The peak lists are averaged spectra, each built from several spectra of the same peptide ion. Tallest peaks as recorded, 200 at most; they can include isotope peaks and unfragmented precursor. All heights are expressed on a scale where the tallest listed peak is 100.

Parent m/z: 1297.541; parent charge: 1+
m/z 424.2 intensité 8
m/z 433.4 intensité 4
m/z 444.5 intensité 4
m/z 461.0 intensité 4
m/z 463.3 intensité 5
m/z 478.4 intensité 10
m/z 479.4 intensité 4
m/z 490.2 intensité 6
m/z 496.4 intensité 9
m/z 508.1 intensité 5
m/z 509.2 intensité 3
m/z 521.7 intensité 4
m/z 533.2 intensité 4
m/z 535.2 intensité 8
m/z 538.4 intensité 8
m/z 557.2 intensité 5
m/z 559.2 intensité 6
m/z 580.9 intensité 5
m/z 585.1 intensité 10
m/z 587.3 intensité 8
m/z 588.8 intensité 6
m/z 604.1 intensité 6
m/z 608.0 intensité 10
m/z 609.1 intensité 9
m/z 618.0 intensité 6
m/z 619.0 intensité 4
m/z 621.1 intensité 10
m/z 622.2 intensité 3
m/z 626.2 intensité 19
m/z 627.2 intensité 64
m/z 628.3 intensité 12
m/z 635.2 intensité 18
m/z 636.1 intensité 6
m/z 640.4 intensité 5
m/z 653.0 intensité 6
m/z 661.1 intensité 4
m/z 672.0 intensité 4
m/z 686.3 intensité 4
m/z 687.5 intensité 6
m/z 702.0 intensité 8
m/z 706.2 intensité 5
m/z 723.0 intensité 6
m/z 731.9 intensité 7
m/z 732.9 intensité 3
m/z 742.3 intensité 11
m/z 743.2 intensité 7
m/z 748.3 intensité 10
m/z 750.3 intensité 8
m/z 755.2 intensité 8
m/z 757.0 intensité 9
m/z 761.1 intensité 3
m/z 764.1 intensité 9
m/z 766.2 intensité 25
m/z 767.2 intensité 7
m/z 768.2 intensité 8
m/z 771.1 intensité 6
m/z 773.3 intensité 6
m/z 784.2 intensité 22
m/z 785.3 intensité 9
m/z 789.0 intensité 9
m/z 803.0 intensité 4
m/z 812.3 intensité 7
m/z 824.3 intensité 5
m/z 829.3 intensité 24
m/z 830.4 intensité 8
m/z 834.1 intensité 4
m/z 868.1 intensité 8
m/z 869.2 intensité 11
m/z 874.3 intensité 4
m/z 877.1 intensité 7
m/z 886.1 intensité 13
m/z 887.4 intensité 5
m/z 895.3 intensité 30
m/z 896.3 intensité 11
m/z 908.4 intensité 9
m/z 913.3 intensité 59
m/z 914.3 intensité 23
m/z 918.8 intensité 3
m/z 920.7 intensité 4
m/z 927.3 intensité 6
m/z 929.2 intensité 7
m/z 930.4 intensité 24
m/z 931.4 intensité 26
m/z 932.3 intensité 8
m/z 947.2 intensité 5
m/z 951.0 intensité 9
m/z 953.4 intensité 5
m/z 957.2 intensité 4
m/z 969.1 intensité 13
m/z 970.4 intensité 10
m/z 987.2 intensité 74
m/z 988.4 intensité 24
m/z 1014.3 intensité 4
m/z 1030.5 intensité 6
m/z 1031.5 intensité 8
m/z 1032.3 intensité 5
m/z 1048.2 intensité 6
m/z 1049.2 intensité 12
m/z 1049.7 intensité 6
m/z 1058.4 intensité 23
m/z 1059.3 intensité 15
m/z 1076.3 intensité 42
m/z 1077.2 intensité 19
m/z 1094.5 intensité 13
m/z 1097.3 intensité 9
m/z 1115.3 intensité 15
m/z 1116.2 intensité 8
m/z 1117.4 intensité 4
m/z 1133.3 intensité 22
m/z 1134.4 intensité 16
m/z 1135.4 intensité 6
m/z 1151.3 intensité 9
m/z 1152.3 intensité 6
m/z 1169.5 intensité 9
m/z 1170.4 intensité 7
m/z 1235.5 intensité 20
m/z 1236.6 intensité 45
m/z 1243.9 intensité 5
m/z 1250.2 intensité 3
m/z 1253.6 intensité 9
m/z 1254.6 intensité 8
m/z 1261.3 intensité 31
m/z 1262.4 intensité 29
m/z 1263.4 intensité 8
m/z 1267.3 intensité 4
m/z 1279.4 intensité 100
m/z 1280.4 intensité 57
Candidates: {"YFGTSDMEYGK": "99%"}
Chemical formula: C58H80N12O20S | Calculated mass: 1296.5333 Da | Species: Escherichia coli | Order not shown by the fragments: Y1-F2, M7-E8, Y9-G10
Explained peaks:
* 627.2 = y5
* 742.3 = y6
* 829.3 = y7
* 930.4 = y8
* 987.2 = y9
* 931.4 = b8
* 1151.3 = b10
* 784.2 = b7-18
* 913.3 = b8-18
* 1076.3 = b9-18
* 1133.3 = b10-18
* 1279.4 = precursor-18
* 628.3 = y5 iso1
* 743.2 = y6 iso1
* 785.3 = b7-18 iso1
* 830.4 = y7 iso1
* 914.3 = b8-18 iso1
* 932.3 = b8 iso1
* 1077.2 = b9-18 iso1
* 1152.3 = b10 iso1

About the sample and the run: Origin (species): Escherichia coli. Peptide fragmentation: CID. MS2 resolution: low (0.5 m/z tolerance).